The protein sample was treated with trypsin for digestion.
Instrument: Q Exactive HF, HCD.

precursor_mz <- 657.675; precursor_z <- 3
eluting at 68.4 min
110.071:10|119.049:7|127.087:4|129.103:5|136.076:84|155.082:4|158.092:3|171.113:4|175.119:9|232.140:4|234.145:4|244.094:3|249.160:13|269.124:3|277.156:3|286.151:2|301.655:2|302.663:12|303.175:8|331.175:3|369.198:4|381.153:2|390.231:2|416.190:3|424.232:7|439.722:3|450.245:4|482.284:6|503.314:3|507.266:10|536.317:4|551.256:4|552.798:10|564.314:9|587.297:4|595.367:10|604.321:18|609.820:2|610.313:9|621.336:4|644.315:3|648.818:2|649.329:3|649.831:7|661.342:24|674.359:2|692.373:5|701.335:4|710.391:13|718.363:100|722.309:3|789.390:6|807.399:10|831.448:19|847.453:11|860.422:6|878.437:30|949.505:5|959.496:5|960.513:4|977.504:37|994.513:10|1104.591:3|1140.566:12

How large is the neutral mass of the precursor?
1970.003 Da [(m/z − 1.00728) × 3].

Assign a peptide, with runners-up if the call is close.
EAILHGADAVYIGGPGFGAR [confident]

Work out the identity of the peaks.
175.119 is y1 | 303.175 is y3 | 450.245 is y4 | 507.266 is y5 | 604.321 is y6 | 302.663 is y6^2 | 661.342 is y7 | 331.175 is y7^2 | 718.363 is y8 | 831.448 is y9 | 994.513 is y10 | 564.314 is b5 | 621.336 is b6 | 692.373 is b7 | 807.399 is b8 | 878.437 is b9 | 439.722 is b9^2 | 977.504 is b10 | 1140.566 is b11 | 158.092 is y1-NH3 | 286.151 is y3-NH3 | 587.297 is y6-NH3 | 644.315 is y7-NH3 | 701.335 is y8-NH3 | 674.359 is b7-H2O | 789.390 is b8-H2O | 860.422 is b9-H2O | 959.496 is b10-H2O | 536.317 is a5 | 949.505 is a10 | 127.087 is int(GP-CO) | 155.082 is int(GP) | 171.113 is int(AV) | 244.094 is int(GAD) | 249.160 is int(YI-CO) | 269.124 is int(GGPG) | 277.156 is int(YI) | 381.153 is int(HGAD) | 110.071 is imm. H | 136.076 is imm. Y

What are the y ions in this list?
y1, y3, y4, y5, y6, y7, y8, y9 and y10.

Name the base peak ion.
The peak at m/z 718.363 is y8: the last 8 residues (GGPGFGAR), charge 1+.